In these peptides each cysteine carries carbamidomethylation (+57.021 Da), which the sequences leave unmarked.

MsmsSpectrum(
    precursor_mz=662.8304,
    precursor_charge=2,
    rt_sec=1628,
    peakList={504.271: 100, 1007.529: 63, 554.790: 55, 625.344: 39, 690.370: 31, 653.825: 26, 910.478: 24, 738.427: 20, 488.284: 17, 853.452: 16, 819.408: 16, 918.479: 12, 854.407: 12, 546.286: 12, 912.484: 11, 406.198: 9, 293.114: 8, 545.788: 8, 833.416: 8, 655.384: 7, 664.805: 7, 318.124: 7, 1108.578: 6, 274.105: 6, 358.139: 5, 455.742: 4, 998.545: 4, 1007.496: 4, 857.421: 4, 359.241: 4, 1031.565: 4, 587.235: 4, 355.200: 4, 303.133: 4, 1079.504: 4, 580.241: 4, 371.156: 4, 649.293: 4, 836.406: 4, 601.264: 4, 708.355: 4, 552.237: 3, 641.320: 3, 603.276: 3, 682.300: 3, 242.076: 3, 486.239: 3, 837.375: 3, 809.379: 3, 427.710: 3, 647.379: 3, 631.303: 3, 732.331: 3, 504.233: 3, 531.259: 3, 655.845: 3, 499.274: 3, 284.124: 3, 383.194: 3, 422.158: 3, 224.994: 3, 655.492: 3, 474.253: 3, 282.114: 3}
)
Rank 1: SETPGDIHELAR
Assignment confidence: 0.99
Alternative assignments: none
Modifications: none
Matched intensity: 63%
Bonds covered: 9 of 11
Precursor neutral mass: 1323.646 Da
Residues whose order the peaks leave open: S1-E2, A11-R12
Annotated peaks: {"y3": 359.24, "internal TPGD": 371.16, "internal PGDI": 383.19, "y8^2+": 455.74, "y4": 488.28, "y9^2+": 504.27, "y10-H2O^2+": 545.79, "y10^2+": 554.79, "b6": 587.24, "y5": 625.34, "internal PGDIHE": 649.29, "prec-H2O^2+": 653.83, "b7-H2O": 682.30, "y6": 738.43, "a8": 809.38, "b8": 837.38, "y7": 853.45, "y8": 910.48, "y9": 1007.53, "b10": 1079.50, "y10": 1108.58}

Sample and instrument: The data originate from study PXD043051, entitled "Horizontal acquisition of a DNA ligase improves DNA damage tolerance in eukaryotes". Sample source (organism): Adineta vaga. Sample details: material: whole animal soluble protein extract. enzyme=trypsin. Note that the instrument was timsTOF Pro.